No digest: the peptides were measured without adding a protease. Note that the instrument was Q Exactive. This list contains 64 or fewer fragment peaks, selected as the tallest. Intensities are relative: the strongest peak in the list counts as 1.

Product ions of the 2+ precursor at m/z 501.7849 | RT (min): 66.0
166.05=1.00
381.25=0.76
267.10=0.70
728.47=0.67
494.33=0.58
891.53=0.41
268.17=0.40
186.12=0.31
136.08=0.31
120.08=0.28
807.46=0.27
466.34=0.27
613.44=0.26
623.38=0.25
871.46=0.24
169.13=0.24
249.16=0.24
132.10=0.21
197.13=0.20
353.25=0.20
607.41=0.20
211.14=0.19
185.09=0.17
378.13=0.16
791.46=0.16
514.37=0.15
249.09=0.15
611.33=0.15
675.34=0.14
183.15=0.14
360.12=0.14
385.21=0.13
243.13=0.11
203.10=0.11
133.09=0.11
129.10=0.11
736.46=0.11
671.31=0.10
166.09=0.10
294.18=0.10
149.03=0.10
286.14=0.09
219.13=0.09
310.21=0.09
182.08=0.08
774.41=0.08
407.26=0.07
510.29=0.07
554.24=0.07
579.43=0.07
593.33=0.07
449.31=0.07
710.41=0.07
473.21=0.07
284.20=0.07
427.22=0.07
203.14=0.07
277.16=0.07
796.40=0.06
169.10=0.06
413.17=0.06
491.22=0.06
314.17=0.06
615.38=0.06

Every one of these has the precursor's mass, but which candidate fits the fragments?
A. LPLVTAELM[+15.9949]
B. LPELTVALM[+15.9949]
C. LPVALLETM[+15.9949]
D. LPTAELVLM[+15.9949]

C, sequence LPVALLETM[+15.9949]. b and y ions matched in the spectrum: 2 for A, 2 for B, 8 for C and 2 for D.

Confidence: 0.99
Explained peaks: 166.05 (y1 +M[+15.9949]), 267.10 (y2 +T), 211.14 (b2 +LP), 310.21 (b3 +V), 381.25 (b4 +A), 494.33 (b5 +L), 607.41 (b6 +L), 736.46 (b7 +E), 203.10 (y2-CH4SO), 249.09 (y2-H2O), 378.13 (y3-H2O), 491.22 (y4-H2O), 675.34 (y6-H2O), 774.41 (y7-H2O), 871.46 (y8-H2O), 183.15 (a2), 353.25 (a4), 466.34 (a5), 579.43 (a6), 268.17 (internal-PVA), 284.20 (internal-VAL), 623.38 (internal-PVALLE)